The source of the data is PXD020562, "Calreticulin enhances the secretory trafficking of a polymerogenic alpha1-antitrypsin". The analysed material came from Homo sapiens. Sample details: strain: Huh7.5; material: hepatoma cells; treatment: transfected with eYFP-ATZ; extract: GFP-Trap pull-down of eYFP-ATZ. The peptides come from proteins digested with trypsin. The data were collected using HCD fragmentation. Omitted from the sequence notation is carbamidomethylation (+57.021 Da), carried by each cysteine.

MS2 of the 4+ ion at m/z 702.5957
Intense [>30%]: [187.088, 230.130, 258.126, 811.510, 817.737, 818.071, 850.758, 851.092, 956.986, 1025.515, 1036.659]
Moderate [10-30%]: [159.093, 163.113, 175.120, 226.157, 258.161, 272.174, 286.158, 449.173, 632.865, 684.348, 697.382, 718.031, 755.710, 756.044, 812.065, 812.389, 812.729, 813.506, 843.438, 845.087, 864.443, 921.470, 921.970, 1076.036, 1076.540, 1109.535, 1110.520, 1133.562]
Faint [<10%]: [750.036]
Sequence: unknown